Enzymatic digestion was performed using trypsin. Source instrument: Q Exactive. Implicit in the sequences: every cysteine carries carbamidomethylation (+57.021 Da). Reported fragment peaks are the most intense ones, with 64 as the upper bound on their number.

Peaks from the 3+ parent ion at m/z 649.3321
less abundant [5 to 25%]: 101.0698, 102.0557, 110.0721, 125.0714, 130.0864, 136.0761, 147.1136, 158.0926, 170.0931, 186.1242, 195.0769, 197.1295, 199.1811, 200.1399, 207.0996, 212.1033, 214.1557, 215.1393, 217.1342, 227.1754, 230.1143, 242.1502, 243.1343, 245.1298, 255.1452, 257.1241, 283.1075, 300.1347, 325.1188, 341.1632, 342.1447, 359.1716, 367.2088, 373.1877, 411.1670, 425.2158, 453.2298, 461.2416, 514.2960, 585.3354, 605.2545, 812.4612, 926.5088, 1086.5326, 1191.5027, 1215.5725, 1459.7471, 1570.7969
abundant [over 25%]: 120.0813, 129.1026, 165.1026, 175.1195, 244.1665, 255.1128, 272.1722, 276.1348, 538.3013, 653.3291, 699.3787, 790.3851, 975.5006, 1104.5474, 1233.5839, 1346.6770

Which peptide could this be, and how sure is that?
NPFQILEEGKHDISYR, 0.99

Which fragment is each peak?
101.0698 → imm Q
102.0557 → imm E
110.0721 → imm H
120.0813 → imm F
136.0761 → imm Y
158.0926 → y1-NH3
175.1195 → y1
186.1242 → internal GK
195.0769 → b2-NH3
199.1811 → internal IL-CO
212.1033 → b2
214.1557 → internal QI-CO
215.1393 → internal LE-CO
217.1342 → internal PF-CO
227.1754 → internal IL
242.1502 → internal QI
243.1343 → internal LE
245.1298 → internal PF
276.1348 → internal FQ
341.1632 → b3-H2O
342.1447 → b3-NH3
359.1716 → b3
373.1877 → internal PFQ
425.2158 → y3
538.3013 → y4
653.3291 → y5
790.3851 → y6
975.5006 → y8
1086.5326 → y9-H2O
1104.5474 → y9
1215.5725 → y10-H2O
1233.5839 → y10
1346.6770 → y11
1459.7471 → y12
1570.7969 → y13-NH3

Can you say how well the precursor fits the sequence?
Calculation gives m/z 649.3304, hence an error of +2.6 ppm.